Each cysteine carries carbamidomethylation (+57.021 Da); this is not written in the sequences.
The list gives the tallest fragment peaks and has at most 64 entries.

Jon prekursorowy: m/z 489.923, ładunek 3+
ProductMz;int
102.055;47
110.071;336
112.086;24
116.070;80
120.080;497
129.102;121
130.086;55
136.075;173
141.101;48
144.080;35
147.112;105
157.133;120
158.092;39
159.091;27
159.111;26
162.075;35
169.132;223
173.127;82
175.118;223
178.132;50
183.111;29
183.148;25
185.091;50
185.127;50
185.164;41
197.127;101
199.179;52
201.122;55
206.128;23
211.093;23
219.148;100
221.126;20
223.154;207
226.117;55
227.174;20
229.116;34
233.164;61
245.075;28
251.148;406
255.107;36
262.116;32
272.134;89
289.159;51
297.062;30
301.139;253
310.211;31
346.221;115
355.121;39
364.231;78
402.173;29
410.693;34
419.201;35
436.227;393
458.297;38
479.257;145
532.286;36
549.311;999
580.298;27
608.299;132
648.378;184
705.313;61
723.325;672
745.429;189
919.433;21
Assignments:
| m/z | ion |
|---|---|
| 175.118 | y1 |
| 289.159 | y2 |
| 436.227 | y3 |
| 549.311 | y4 |
| 648.378 | y5 |
| 745.429 | y6 |
| 251.148 | b2 |
| 364.231 | b3 |
| 479.257 | b4 |
| 608.299 | b5 |
| 723.325 | b6 |
| 410.693 | b7^2+ |
| 158.092 | y1-NH3 |
| 272.134 | y2-NH3 |
| 419.201 | y3-NH3 |
| 532.286 | y4-NH3 |
| 346.221 | b3-H2O |
| 705.313 | b6-H2O |
| 223.154 | a2 |
| 169.132 | int. PV-CO |
| 197.127 | int. PV |
| 199.179 | int. LI-CO |
| 201.122 | int. ID-CO |
| 227.174 | int. LI |
| 229.116 | int. ID |
| 245.075 | int. DE |
| 262.116 | int. FN |
| 310.211 | int. PVL |
| 102.055 | Imm-E |
| 110.071 | Imm-H |
| 112.086 | Imm-R-NH3 |
| 120.080 | Imm-F |
Possible sequences:
#1 HLIDEDPVLFNR (secure)
Theoretical neutral mass: 1466.7518 Da
Matched intensity: 74%
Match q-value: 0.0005
Source protein: DNA-directed RNA polymerase subunit (I7AW10)

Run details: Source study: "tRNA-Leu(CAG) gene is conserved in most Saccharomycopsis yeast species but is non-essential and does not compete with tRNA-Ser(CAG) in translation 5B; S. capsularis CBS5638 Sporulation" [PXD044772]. The sample originates from Saccharomycopsis capsularis. Experimental condition: strain: CBS5638; material: cells; treatment: sporulation; time: 24 days; medium: YM agar. The enzyme used for digestion was trypsin. Mass spectrometer used: Q Exactive. Where isotope peaks gave a fragment's charge, it was converted to its singly charged m/z.